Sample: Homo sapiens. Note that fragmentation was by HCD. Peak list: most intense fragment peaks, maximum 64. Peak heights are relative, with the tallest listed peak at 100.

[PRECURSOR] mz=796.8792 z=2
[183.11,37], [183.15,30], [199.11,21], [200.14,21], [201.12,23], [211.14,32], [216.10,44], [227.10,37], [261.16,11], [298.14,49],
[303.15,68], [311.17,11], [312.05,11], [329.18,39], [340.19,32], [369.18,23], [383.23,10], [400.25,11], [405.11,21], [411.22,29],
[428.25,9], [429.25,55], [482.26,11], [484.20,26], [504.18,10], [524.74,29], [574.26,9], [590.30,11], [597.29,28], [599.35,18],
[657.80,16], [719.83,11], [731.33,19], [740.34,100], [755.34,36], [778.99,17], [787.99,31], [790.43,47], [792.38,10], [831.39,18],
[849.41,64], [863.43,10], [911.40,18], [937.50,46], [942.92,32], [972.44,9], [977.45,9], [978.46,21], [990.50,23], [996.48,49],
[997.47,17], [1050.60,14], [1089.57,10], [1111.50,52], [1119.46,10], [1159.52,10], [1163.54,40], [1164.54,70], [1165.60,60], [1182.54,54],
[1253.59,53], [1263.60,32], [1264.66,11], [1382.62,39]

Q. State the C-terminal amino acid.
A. Phenylalanine (F).

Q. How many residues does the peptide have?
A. Length: 15 residues.

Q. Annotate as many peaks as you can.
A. 303.15 (y2) | 590.30 (y5) | 792.38 (y7) | 849.41 (y8) | 996.48 (y9) | 1111.50 (y10) | 1182.54 (y11) | 1253.59 (y12) | 1382.62 (y13) | 740.34 (y14++) | 211.14 (b2) | 340.19 (b3) | 411.22 (b4) | 482.26 (b5) | 597.29 (b6) | 831.39 (y8-H2O) | 978.46 (y9-H2O) | 1164.54 (y11-H2O) | 731.33 (y14-H2O++) | 1159.52 (b12-H2O) | 183.15 (a2) | 383.23 (a4) | 183.11 (internal-SL-H2O) | 199.11 (internal-PE-CO) | 201.12 (internal-SL) | 227.10 (internal-PE) | 298.14 (internal-PEA) | 369.18 (internal-PEAA) | 484.20 (internal-PEAAD)

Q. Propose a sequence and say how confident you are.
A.
1. LPEAADFGTTSSLHF: very high, 99%

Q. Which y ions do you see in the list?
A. y2, y5, y7, y8, y9, y10, y11, y12, y13 and y14.

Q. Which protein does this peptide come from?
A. G-rich sequence factor 1 (GRSF1, Q12849), residues 388 to 402.